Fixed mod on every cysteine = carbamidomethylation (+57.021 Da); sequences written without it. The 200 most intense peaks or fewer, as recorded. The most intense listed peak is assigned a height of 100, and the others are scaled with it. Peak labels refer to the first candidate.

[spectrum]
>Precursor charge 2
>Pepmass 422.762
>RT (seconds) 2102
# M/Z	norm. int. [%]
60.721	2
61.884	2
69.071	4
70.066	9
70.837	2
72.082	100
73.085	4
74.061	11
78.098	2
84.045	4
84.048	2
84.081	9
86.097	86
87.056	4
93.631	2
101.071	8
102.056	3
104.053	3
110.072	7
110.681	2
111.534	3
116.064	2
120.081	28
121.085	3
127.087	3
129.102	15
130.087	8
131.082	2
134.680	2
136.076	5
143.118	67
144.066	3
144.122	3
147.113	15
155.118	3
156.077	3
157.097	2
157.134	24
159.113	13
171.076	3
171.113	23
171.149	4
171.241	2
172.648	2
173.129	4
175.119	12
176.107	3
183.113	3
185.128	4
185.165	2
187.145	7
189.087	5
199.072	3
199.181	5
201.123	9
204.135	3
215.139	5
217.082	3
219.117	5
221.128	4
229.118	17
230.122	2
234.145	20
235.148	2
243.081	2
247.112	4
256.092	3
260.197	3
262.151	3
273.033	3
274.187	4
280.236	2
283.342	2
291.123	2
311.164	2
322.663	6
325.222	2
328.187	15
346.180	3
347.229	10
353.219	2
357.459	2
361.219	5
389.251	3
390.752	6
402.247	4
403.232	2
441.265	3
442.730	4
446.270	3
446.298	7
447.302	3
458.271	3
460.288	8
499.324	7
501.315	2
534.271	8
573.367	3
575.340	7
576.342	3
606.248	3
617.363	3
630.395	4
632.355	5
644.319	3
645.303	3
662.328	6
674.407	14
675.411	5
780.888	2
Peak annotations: 147.113: y1 +K; 234.145: y2 +S; 347.229: y3 +I; 446.298: y4 +V; 575.340: y5 +E; 674.407: y6 +V; 171.113: b2 +AV; 129.102: y1-H2O; 130.087: y1-NH3; 215.139: y4-NH3++; 143.118: a2; 173.129: internal-IS-CO; 183.113: internal-IS-H2O; 201.123: internal-IS; 229.118: internal-VE; 328.187: internal-VVE; 72.082: V immonium; 84.045: E-H2O immonium; 84.081: K-NH3 immonium; 86.097: L/I immonium; 102.056: E immonium; 73.085: V immonium 13C; 144.122: a2 13C; 230.122: internal-VE 13C; 235.148: y2 13C; 447.302: y4 13C; 576.342: y5 13C; 675.411: y6 13C
Assignment: AVVEVISK
Reliability: 99%
Other candidates: -
Mods: none | Elemental formula: C38H69N9O12 | Cleavages seen: 6 of 7 | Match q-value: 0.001 | Protein match: Endophilin-A2 (sh3gl1b, A0A8C4GNM9) | Location: 49-56 | Observed mass: 843.509 Da | Order not fixed by the main ion series: A1-V2

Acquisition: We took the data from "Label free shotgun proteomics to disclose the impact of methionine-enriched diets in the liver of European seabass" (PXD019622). Derived from Dicentrarchus labrax. The sample: material: liver; time: 85 days of feeding. The sample was digested using trypsin. The measurements were made on Q Exactive.